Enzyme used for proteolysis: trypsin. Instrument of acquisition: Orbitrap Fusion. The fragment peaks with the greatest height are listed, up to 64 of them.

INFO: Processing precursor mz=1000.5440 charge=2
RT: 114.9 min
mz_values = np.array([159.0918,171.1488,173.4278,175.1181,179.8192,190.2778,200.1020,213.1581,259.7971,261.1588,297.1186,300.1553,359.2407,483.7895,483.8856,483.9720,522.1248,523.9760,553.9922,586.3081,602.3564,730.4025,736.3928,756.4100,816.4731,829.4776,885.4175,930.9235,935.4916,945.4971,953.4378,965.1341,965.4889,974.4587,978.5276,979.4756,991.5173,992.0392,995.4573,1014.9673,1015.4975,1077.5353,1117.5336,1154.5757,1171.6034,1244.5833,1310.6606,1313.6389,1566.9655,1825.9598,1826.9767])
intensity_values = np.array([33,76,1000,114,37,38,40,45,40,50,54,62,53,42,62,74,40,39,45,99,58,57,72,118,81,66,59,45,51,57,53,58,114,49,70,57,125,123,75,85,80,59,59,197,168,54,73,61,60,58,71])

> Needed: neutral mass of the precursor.
Taking the proton mass 1.00728 off the m/z and then multiplying by 2 gives 1999.073 Da.

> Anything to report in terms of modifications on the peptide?
No, there is none to report.

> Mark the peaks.
175.12  y(1)+
213.16  b(2)+
359.24  y(3)+
586.31  y(10)++
602.36  b(5)+
730.40  b(7)+
756.41  y(14)++
816.47  y(7)+
829.48  b(8)+
945.50  y(8)+
992.04  precursor-NH3++
1154.58  y(10)-NH3+
1171.60  y(10)+
1310.66  y(12)-NH3+
1825.96  b(17)+
1826.98  b(17)+ M+1

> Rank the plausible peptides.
{"VLFEIAGVPEETAREALR": 0.99}

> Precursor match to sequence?
Against the calculated m/z of 1000.5442, the error is -0.2 ppm.

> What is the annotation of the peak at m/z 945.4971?
The signal at m/z 945.4971 is annotated y(8)+: the last 8 residues (ETAREALR), charge 1+.

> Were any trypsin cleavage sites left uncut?
Missed after R14; count 1.